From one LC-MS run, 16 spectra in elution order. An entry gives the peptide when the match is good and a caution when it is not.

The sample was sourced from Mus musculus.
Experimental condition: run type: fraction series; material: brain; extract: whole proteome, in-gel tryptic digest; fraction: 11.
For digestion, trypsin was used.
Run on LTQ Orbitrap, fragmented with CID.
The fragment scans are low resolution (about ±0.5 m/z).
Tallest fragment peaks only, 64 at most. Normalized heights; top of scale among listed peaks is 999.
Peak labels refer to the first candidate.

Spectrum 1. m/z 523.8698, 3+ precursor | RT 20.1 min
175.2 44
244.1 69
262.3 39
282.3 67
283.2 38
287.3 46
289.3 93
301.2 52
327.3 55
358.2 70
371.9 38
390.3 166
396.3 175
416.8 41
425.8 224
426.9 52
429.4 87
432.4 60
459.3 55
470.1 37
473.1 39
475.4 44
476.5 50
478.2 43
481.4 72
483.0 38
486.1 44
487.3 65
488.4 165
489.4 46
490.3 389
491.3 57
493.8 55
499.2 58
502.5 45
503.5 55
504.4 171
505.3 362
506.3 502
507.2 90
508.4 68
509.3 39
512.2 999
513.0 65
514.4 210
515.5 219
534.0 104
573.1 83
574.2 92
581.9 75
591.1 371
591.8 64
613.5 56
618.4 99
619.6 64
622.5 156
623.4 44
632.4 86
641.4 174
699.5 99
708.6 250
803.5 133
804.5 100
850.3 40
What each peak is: 175.2 y1 | 289.3 y3 | 390.3 y4 | 504.4 y5 | 493.8 y9(2+) | 622.5 y12(2+) | 708.6 y14(2+) | 327.3 b4 | 850.3 b9 | 425.8 b9(2+) | 490.3 b10(2+) | 534.0 b11(2+) | 591.1 b12(2+) | 641.4 b13(2+) | 699.5 y14-H2O(2+) | 632.4 b13-H2O(2+)
ID: GPGDGAEEDESNTGGR, carrying a sodium ion in place of a proton (+21.982 Da) at an undetermined site
ID confidence: 0.90
Species: Mus musculus | Neutral mass: 1568.588 Da

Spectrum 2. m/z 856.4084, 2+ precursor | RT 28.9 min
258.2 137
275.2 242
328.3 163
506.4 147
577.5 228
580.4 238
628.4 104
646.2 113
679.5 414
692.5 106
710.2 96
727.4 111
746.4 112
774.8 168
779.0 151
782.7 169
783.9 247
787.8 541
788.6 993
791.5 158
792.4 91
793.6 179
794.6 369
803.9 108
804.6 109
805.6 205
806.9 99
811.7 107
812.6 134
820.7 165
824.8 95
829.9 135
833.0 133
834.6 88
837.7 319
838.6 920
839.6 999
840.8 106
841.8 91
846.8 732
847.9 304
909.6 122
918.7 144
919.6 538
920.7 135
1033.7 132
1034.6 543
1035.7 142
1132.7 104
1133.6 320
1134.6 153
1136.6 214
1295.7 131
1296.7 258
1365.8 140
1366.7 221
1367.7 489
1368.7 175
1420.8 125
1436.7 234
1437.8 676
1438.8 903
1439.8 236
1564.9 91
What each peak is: 506.4 y4 | 577.5 y5 | 692.5 y6 | 805.6 y7 | 919.6 y8 | 1033.7 y9 | 1132.7 y10 | 1295.7 y11 | 1366.7 y12 | 1437.8 y13 | 275.2 b2 | 580.4 b5 | 679.5 b6 | 793.6 b7 | 1436.7 b13 | 1420.8 y13-NH3 | 328.3 b3-H2O | 258.2 y2-H2O or b2-NH3 | 920.7 y8 M+1
ID: HHAAYVNNLN[Deamidated]ATEEK
ID confidence: 0.70
Lower-ranked matches: HHAAYVN[Deamidated]NLNATEEK, probability 0.20
The doubt is over which residue is modified.
Species: Mus musculus | Neutral mass: 1710.802 Da

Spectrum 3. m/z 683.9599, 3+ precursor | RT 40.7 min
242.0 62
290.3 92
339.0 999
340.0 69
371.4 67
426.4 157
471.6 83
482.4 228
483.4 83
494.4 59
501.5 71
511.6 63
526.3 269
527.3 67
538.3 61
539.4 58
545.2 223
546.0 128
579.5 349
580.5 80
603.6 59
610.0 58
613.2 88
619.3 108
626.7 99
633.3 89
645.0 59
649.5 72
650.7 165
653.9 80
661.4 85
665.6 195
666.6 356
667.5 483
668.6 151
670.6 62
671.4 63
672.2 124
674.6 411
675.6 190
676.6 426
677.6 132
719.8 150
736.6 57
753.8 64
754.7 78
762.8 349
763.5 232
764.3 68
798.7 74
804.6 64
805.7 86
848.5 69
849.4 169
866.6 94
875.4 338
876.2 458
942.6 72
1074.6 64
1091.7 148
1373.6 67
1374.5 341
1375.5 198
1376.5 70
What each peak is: 482.4 y4 | 579.5 y5 | 290.3 y5(2+) | 676.6 y6 | 339.0 y6(2+) | 805.7 y7 | 633.3 y11(2+) | 719.8 y13(2+) | 762.8 y14(2+) | 875.4 y17(2+) | 526.3 b6 | 613.2 b7 | 1374.5 b14 | 866.6 y17-H2O(2+) | 483.4 y4 M+1 | 527.3 b6 M+1 | 580.5 y5 M+1 | 677.6 y6 M+1 | 1375.5 b14 M+1
ID: GDQPGASGDN[Deamidated]DDDEPPPLPR
ID confidence: 0.90
Mods: deamidation on N10 | Error: +0.9 ppm | Species: Mus musculus | Neutral mass: 2048.858 Da

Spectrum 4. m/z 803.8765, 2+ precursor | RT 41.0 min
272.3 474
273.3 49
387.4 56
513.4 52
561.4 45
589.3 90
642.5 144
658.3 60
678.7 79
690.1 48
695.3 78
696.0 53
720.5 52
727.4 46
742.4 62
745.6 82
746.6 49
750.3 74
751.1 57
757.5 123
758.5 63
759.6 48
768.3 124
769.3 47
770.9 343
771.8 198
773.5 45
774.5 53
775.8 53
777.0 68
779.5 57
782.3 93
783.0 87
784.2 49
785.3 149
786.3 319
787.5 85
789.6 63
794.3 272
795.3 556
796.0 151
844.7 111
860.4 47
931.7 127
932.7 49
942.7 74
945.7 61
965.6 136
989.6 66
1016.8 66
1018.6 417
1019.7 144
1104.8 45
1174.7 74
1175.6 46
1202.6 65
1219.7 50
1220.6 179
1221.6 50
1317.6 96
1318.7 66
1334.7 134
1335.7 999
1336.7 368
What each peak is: 272.3 y2 | 387.4 y3 | 642.5 y6 | 757.5 y7 | 844.7 y8 | 931.7 y9 | 1018.6 y10 | 1174.7 y12 | 589.3 b6 | 965.6 b10 | 1220.6 b13 | 1335.7 b14 | 745.6 y15-H2O(2+) | 658.3 b7-H2O | 1202.6 b13-H2O | 1317.6 b14-H2O | 561.4 a6 | 795.3 precursor-H2O(2+) | 758.5 y7 M+1 | 932.7 y9 M+1 | 1019.7 y10 M+1 | 1175.6 y12 M+1 | 1221.6 b13 M+1 | 1336.7 b14 M+1
ID: VN[Deamidated]MSGVSSSN[Deamidated]GVVDPR
ID confidence: 0.90
Mods: deamidation on N2 and deamidation on N10 | Error: +5.0 ppm | Neutral mass: 1605.738 Da

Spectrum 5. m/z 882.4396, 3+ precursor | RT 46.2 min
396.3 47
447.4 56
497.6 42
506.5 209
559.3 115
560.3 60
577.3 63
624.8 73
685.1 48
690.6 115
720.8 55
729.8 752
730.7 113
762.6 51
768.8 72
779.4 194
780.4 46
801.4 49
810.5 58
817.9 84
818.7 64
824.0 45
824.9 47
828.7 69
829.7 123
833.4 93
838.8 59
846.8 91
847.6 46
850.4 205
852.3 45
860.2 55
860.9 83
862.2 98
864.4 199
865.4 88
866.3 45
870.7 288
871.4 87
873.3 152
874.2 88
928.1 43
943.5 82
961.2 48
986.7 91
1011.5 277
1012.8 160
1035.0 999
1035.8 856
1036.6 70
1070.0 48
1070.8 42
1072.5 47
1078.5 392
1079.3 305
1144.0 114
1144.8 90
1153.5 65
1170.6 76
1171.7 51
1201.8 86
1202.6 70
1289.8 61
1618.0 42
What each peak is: 1011.5 y9 | 506.5 y9(2+) | 729.8 y13(2+) | 779.4 y14(2+) | 828.7 y15(2+) | 986.7 y18(2+) | 1035.0 y19(2+) | 1078.5 y20(2+) | 1144.0 y21(2+) | 577.3 b5 | 817.9 b15(2+) | 559.3 b5-H2O | 690.6 y19(3+) or b13-H2O(2+) | 1201.8 y22(2+) or b22(2+)
ID: ENDMSPSNN[Deamidated]VVPIHVPPTTENKPK
ID confidence: 0.30
Lower-ranked matches: ENDMSPSNNVVPIHVPPTTEN[Deamidated]KPK, probability 0.25; ENDMSPSN[Deamidated]NVVPIHVPPTTENKPK, probability 0.25; none of these, probability 0.20
The doubt is over which residue is modified.
Species: Mus musculus | Neutral mass: 2644.297 Da

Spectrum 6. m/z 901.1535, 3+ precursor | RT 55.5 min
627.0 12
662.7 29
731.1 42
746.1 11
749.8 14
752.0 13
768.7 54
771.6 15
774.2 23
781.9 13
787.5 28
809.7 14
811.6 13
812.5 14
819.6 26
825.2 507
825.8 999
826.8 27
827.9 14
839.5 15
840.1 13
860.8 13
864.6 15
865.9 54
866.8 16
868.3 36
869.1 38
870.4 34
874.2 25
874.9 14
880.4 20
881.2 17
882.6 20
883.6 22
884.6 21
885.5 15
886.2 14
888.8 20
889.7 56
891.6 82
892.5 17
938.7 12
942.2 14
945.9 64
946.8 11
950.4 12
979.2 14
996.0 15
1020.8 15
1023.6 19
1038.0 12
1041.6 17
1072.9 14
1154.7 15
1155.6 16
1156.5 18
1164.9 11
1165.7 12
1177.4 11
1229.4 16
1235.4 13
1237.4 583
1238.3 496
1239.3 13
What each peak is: 819.6 y8 | 662.7 y14(2+) | 768.7 y16(2+) | 825.2 y17(2+) | 1237.4 y25(2+)
ID: VQPGENSVLQLPDAPPAAPAPPPKPGR as its M+1 isotope
ID confidence: 0.60
Lower-ranked matches: none of these, probability 0.40
Neutral mass: 2700.439 Da (M+1 peak)

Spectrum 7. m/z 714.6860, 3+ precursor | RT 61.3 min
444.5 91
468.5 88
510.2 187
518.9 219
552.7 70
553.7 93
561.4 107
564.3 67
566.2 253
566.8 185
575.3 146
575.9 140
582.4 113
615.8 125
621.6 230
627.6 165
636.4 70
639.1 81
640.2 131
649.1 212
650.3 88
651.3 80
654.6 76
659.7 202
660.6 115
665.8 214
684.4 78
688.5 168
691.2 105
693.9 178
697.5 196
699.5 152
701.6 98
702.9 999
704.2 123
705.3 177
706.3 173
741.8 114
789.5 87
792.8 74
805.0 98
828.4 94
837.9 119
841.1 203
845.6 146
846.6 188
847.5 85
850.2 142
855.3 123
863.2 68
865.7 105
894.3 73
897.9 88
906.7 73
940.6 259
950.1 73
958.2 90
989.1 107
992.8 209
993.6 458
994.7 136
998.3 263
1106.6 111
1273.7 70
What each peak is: 993.6 y8 | 1106.6 y9 | 553.7 y9(2+) | 855.3 y14(2+) | 940.6 y17(2+) | 684.4 b7 | 468.5 b9(2+) | 518.9 b10(2+) | 575.3 b11(2+) | 649.1 b12(2+) | 741.8 b13(2+) | 792.8 b14(2+) | 850.2 b15(2+) | 906.7 b16(2+) | 950.1 b17(2+) | 828.4 y7-H2O | 841.1 b15-H2O(2+) | 846.6 y7 or y14-NH3(2+) | 998.3 y18(2+) or b18(2+) | 994.7 y8 M+1
ID: FN[Deamidated]GGGHINHTIFWTN[Deamidated]LSPK
ID confidence: 0.90
Mods: deamidation on N2 and deamidation on N15 | Error: +1.5 ppm | Species: Mus musculus | Neutral mass: 2141.036 Da

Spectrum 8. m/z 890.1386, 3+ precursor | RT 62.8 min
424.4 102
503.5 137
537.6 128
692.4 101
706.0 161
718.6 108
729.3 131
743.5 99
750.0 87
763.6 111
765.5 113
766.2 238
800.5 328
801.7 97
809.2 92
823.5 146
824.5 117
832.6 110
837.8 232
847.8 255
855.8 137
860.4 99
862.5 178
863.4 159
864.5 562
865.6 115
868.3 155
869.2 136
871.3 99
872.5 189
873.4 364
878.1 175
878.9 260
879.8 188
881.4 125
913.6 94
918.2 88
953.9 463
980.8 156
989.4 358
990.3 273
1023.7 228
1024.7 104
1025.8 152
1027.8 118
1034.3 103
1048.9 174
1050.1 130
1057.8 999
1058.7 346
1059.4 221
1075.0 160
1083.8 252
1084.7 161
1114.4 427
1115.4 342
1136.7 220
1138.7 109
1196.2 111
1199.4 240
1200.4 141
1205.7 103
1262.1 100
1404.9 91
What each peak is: 503.5 y5 | 1023.7 y9 | 1136.7 y10 | 953.9 y17(2+) | 989.4 y18(2+) | 1057.8 y19(2+) | 1114.4 y20(2+) | 743.5 y20(3+) | 1199.4 y22(2+) | 837.8 y23(3+) | 692.4 b7 | 763.6 b8 | 862.5 b9 | 1404.9 b14 | 823.5 b16(2+) | 1083.8 b20(2+) | 1262.1 b24(2+) | 1024.7 y9 M+1
ID: GTIGLIHAVANNQDKLEFEDGSVLK
ID confidence: 0.99
Mods: none | Error: +2.7 ppm | Species: Mus musculus | Neutral mass: 2667.394 Da

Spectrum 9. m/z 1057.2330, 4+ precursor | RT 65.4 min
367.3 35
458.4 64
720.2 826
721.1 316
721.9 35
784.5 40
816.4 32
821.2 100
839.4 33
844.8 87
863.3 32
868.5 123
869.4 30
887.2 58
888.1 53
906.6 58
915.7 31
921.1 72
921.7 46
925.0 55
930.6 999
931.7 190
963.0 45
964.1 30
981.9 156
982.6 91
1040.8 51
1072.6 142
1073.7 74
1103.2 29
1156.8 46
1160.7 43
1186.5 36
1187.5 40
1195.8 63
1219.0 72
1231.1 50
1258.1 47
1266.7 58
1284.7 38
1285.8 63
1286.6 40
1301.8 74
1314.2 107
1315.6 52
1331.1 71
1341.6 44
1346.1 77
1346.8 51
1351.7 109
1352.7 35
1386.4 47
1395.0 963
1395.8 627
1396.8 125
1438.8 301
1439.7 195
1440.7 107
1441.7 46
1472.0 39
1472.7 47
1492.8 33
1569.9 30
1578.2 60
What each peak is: 458.4 y4 | 1072.6 y9 | 1284.7 y11 | 1341.6 y12 | 1438.8 y13 | 720.2 y13(2+) | 784.5 y14(2+) | 844.8 b22(3+) | 1395.0 b25(2+) | 1472.0 b27(2+) | 868.5 b23(3+) or y25-NH3(3+) | 981.9 b27(3+) or y20-H2O(2+) | 1073.7 y9 M+1 | 1439.7 y13 M+1
ID: RVDIDEFDENKFVDEHEEAAAAAGEPGPDPC[Carbamidomethyl]EVD[Methyl]GLLR
ID confidence: 0.20
Lower-ranked matches: RVDIDEFDENKFVDEHEEAAAAAGEPGPDPC[Carbamidomethyl]E[Methyl]VDGLLR, probability 0.20; none of these, probability 0.60
The doubt is over which residue is modified.
Neutral mass: 4224.903 Da

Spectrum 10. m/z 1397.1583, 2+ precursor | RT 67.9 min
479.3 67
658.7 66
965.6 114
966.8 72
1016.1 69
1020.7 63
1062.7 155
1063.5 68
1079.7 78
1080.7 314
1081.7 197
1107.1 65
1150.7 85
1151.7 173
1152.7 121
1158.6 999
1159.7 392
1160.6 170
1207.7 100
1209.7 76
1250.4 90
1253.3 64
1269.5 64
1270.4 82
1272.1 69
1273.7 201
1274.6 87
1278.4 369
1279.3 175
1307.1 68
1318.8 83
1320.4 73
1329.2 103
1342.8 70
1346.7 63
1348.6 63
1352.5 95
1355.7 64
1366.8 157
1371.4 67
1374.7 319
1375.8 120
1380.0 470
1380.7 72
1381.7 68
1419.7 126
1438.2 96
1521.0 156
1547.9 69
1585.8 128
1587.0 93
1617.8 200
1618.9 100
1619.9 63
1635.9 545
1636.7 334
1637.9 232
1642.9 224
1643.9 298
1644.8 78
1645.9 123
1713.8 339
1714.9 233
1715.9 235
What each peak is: 479.3 y4 | 1158.6 y10 | 1273.7 y11 | 1374.7 y12 | 1585.8 y14 | 1642.9 y15 | 1713.8 y16 | 1016.1 y19(2+) | 1278.4 y25(2+) | 965.6 b10 | 1080.7 b11 | 1151.7 b12 | 1419.7 b15 | 1635.9 b17 | 1107.1 y21-H2O(2+) | 1062.7 b11-H2O | 1617.8 b17-H2O | 1081.7 b11 M+1 | 1152.7 b12 M+1 | 1159.7 y10 M+1 | 1274.6 y11 M+1 | 1375.8 y12 M+1 | 1587.0 y14 M+1 | 1618.9 b17-H2O M+1 | 1636.7 b17 M+1 | 1714.9 y16 M+1
ID: HTGPGILSMAN[Deamidated]AGPNTN[Deamidated]GSQFFIC[Carbamidomethyl]TAK
ID confidence: 0.55
Lower-ranked matches: HTGPGILSMANAGPN[Deamidated]TN[Deamidated]GSQFFIC[Carbamidomethyl]TAK, probability 0.25; none of these, probability 0.20
The doubt is over which residue is modified.
Species: Mus musculus | Neutral mass: 2792.302 Da

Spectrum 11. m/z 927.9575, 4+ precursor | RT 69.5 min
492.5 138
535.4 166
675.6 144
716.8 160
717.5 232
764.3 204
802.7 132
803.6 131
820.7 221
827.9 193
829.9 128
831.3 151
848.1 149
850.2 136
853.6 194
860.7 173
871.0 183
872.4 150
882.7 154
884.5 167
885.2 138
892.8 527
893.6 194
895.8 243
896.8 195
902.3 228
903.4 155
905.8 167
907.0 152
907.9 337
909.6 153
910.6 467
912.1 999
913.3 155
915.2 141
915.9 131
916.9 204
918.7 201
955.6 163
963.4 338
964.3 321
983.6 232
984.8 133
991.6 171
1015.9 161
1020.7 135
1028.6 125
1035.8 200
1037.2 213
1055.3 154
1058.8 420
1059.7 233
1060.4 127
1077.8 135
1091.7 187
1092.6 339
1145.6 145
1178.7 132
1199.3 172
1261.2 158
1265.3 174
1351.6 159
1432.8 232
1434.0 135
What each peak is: 892.8 y16(2+) | 1058.8 y29(3+) | 535.4 b5 | 983.6 b9 | 492.5 b9(2+) | 963.4 b18(2+) | 991.6 b19(2+) | 871.0 b16(2+) or y24-H2O(3+) | 1091.7 y20(2+) or y30(3+)
ID: LGQHVPTLHPTSEELTIAGM[Oxidation]TFTTFDLGGHEQAR as its M+1 isotope
ID confidence: 0.35
Lower-ranked matches: LGQHVPTLHPTSEELTIAGM[Oxidation]TFTTFDLGGHEQ[Deamidated]AR, probability 0.10; none of these, probability 0.55
The extra dalton could be deamidation or an isotope peak.
Neutral mass: 3707.801 Da (M+1 peak)

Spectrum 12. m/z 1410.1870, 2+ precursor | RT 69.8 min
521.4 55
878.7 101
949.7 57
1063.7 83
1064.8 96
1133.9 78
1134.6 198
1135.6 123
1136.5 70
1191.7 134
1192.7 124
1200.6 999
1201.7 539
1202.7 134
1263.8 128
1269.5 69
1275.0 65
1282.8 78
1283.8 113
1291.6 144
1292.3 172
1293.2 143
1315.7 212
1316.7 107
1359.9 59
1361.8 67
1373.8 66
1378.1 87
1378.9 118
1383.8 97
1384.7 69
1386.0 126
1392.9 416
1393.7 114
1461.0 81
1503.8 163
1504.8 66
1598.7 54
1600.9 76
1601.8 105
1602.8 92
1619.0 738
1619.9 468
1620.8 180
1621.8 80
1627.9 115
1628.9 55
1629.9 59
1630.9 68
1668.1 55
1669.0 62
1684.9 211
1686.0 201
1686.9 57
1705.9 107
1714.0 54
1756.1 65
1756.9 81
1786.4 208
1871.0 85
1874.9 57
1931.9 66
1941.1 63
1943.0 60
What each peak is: 521.4 y4 | 1200.6 y10 | 1315.7 y11 | 1627.9 y14 | 1684.9 y15 | 1756.1 y16 | 1941.1 y18 | 1291.6 y25(2+) | 949.7 b10 | 1063.7 b11 | 1134.6 b12 | 1191.7 b13 | 1503.8 b16 | 1619.0 b17 | 1282.8 y25-H2O(2+) | 1600.9 b17-H2O | 1601.8 b17-NH3 | 878.7 b9 or y16(2+) | 1135.6 b12 M+1 | 1192.7 b13 M+1 | 1201.7 y10 M+1 | 1316.7 y11 M+1 | 1504.8 b16 M+1 | 1602.8 b17-NH3 M+1 | 1619.9 b17 M+1 | 1628.9 y14 M+1 | 1686.0 y15 M+1 | 1756.9 y16 M+1
ID: HVGPGVLSMANAGPNTN[Deamidated]GSQFFIC[Carbamidomethyl]TIK as its M+1 isotope
ID confidence: 0.85
Lower-ranked matches: none of these, probability 0.15
Mods: deamidation on N17 and carbamidomethylation on C24 | Species: Mus musculus | Neutral mass: 2818.359 Da (M+1 peak)

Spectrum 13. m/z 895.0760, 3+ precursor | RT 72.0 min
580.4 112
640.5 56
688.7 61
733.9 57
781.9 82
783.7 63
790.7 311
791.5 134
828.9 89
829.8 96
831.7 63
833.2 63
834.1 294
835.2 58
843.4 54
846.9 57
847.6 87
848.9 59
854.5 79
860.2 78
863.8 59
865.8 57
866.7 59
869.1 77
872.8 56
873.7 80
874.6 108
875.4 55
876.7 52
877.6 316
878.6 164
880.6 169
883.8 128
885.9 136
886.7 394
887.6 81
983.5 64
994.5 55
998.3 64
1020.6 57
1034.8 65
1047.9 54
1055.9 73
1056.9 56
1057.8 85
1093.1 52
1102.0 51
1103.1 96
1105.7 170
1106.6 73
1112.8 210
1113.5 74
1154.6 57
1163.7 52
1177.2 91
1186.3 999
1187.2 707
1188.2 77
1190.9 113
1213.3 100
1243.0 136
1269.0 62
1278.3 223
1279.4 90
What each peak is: 1102.0 y19(2+) | 1186.3 y21(2+) | 1243.0 y22(2+) | 1278.3 y23(2+) | 834.1 b15(2+) | 1112.8 b20(2+) | 1177.2 y21-H2O(2+)
ID: KAIPAGC[Carbamidomethyl]GDEEEEEEESILDTVLK and a sodium ion in place of a proton (+21.982 Da), position not fixed by the fragments
ID confidence: 0.35
Lower-ranked matches: none of these, probability 0.65
Neutral mass: 2682.206 Da

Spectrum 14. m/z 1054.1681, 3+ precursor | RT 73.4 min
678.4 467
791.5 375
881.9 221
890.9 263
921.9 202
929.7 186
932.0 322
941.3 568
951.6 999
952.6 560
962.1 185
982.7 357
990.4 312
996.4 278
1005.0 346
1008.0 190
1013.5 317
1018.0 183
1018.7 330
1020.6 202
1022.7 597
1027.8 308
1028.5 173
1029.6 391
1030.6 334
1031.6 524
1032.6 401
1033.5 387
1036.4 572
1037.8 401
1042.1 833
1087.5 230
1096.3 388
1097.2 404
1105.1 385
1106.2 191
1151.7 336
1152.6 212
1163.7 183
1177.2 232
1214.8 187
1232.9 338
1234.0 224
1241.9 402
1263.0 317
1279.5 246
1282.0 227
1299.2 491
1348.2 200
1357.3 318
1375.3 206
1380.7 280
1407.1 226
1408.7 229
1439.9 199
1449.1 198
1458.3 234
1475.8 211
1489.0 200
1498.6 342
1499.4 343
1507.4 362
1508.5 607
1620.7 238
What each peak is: 678.4 y6 | 791.5 y7 | 951.6 y8 | 1151.7 y10 | 1279.5 y11 | 1380.7 y12 | 1027.8 y19(2+) | 941.3 b17(2+) | 1005.0 b18(2+) | 1105.1 b20(2+) | 1241.9 b22(2+) | 1299.2 b23(2+) | 1407.1 b25(2+) | 1507.4 b27(2+) | 1475.8 y13-H2O | 952.6 y8 M+1 | 1152.6 y10 M+1
ID: GQFHEYQESTIGAAFLTQTVC[Carbamidomethyl]LDDTTVK as its M+1 isotope
ID confidence: 0.85
Lower-ranked matches: none of these, probability 0.15
Mods: carbamidomethylation on C21 | Species: Mus musculus | Neutral mass: 3159.482 Da (M+1 peak)

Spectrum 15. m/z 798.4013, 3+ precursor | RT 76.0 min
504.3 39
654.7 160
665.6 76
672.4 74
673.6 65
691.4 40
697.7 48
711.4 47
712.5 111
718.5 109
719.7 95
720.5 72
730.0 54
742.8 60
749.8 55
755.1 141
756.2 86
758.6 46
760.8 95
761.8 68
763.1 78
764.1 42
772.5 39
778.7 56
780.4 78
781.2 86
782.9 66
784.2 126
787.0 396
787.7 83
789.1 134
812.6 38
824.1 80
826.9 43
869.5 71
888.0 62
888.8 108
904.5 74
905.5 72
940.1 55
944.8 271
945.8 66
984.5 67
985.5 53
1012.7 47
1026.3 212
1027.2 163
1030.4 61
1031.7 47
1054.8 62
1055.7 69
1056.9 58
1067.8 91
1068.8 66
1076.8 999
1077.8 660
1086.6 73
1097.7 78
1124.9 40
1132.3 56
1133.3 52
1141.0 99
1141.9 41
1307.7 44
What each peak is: 869.5 y7 | 984.5 y8 | 1307.7 y11 | 654.7 y11(2+) | 718.5 y12(2+) | 812.6 y14(2+) | 888.0 y15(2+) | 944.8 y16(2+) | 1026.3 y17(2+) | 1076.8 y18(2+) | 1141.0 y19(2+) | 1086.6 b9 | 763.1 b13(2+) | 985.5 y8 M+1
ID: IQTYLESTKPIIDLYEEMGK with a sodium ion in place of a proton (+21.982 Da); the site is not settled
ID confidence: 0.90
Species: Mus musculus | Neutral mass: 2392.182 Da

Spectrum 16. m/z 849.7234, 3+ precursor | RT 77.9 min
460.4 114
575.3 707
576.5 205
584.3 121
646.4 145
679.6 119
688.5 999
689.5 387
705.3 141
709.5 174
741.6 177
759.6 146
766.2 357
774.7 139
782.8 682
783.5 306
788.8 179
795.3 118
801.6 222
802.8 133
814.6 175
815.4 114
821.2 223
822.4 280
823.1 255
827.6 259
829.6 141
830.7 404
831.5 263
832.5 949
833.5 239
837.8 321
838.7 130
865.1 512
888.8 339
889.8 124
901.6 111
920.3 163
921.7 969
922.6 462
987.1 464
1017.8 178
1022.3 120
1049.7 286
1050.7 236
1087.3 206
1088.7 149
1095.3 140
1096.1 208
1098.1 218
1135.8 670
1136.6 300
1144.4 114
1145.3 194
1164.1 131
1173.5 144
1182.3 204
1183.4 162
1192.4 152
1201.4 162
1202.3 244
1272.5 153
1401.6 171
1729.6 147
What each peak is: 460.4 y4 | 575.3 y5 | 688.5 y6 | 801.6 y7 | 888.8 y8 | 1017.8 y9 | 1098.1 y19(2+) | 1182.3 y21(2+) | 584.3 b6 | 1272.5 b12 | 1401.6 b13 | 766.2 b14(2+) | 830.7 b15(2+) | 987.1 b18(2+) | 1095.3 b20(2+) | 1144.4 b21(2+) | 1201.4 b22(2+) | 823.1 y14-H2O(2+) | 865.1 b16-H2O(2+) | 921.7 b17-H2O(2+) | 1135.8 b21-H2O(2+) | 1192.4 b22-H2O(2+) | 576.5 y5 M+1 | 689.5 y6 M+1 | 802.8 y7 M+1 | 889.8 y8 M+1
ID: AIPAGC[Propionamide]GDEEEEEEESILDTVLK
ID confidence: 0.55
Lower-ranked matches: none of these, probability 0.45
Neutral mass: 2546.148 Da